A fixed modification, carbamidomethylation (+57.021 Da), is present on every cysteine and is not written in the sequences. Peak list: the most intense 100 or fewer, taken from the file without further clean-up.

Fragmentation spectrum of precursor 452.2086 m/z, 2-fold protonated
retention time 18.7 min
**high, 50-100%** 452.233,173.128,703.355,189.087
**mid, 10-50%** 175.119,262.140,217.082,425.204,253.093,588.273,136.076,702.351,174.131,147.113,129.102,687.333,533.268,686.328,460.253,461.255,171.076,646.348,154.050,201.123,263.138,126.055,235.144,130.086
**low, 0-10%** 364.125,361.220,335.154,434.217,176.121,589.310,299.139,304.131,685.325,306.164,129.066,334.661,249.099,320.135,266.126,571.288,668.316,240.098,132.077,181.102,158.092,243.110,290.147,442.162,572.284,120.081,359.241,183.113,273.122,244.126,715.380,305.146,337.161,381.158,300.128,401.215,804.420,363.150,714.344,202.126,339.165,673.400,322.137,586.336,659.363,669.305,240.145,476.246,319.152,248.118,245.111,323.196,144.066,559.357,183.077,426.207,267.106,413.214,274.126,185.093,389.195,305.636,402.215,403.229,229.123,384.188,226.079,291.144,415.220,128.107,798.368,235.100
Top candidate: SEVYYDK
Certainty: firm, 98%
Modifications: none | Chemical formula: C41H58N8O15 | Explained intensity: 24% | Cleavages seen: 4 of 6 | Protein match: 11-beta-hydroxysteroid dehydrogenase 1 (Hsd11b1, P50172) | Location: 254-260 | Protein's organism: Mus musculus | Neutral mass: 902.403 Da | Order not shown by the fragments: S1-E2, V3-Y4
Labelled peaks:
| m/z | ion |
|---|---|
| 129.102 | y1-H2O |
| 130.086 | y1-NH3 |
| 136.076 | immonium Y |
| 147.113 | y1 |
| 189.087 | a2 |
| 217.082 | b2 |
| 245.111 | y2-NH3 |
| 262.140 | y2 |
| 425.204 | y3 |
| 426.207 | y3 iso1 |
| 442.162 | int YYD |
| 687.333 | y5 |
| 798.368 | y6-H2O |

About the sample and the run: Source species: Mus musculus. Recorded for this sample: material: liver; extract: carbamyl-lysine peptide immunoenrichment. Proteins were proteolysed with trypsin. Note that the data were acquired on Orbitrap Fusion Lumos with HCD fragmentation.